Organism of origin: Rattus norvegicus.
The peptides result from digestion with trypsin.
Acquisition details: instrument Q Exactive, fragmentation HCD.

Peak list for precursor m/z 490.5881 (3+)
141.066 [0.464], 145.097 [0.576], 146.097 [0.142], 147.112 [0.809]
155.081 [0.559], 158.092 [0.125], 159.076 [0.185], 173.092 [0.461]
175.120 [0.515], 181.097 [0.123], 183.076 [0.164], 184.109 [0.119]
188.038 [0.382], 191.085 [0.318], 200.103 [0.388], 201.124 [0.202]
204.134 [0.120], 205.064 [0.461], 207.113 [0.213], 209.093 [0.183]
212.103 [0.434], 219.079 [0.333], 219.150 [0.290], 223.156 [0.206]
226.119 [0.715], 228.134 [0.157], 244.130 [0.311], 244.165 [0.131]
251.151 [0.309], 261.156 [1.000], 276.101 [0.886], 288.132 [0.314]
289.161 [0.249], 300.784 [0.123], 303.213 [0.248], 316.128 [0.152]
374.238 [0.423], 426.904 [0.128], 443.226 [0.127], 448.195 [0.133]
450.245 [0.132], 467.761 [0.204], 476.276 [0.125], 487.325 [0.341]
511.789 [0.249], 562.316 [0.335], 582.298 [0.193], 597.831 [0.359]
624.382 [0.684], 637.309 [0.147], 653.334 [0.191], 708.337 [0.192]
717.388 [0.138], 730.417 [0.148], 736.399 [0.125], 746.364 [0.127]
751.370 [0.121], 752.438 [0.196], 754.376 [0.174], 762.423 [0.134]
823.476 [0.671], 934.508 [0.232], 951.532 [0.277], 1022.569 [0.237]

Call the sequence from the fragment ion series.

The neutral mass is 1468.742 Da for the 3+ precursor at m/z 490.5881.

y-ion series, C-terminus onward, starting at 19.018 (water plus a proton):
y1 147.112: +128.094 = K
y2 261.156: +114.044 = N
y3 374.238: +113.082 = L/I
y4 487.325: +113.087 = L/I
y5 624.382: +137.057 = H
y6 752.438: +128.056 = Q
y7 823.476: +71.038 = A
y8 951.532: +128.056 = Q
y9 1022.569: +71.037 = A
MH+ minus the last y ion: 447.18 = an unread stretch

Putting the steps together: <447.18>AQAQHLLNK. This is not a full sequence. L stands for leucine or isoleucine, which have the same mass.

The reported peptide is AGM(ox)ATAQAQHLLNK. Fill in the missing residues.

- AGM(ox)AT: calculated 447.179, observed 447.18
The peptide's calculated mass is 1468.746 Da.

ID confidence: near certain
Peak identities: y1 (147.112) | y2 (261.156) | y3 (374.238) | y4 (487.325) | y4(2+) (244.165) | y5 (624.382) | y6 (752.438) | y7 (823.476) | y8 (951.532) | y8(2+) (476.276) | y9 (1022.569) | y9(2+) (511.789) | y10(2+) (562.316) | y11(2+) (597.831) | b3 (276.101) | y2-NH3 (244.130) | y8-NH3 (934.508) | y8-NH3(2+) (467.761) | b3-CH4SO (212.103) | int(AT-CO) (145.097) | int(AT-H2O) (155.081) | int(AT) (173.092) | int(M(ox)A-CO) (191.085) | int(AQ) (200.103) | int(GM(ox)) (205.064) | int(M(ox)A) (219.079) | int(HL-CO) (223.156) | int(LN) (228.134) | int(HL) (251.151) | int(AQHL) (450.245)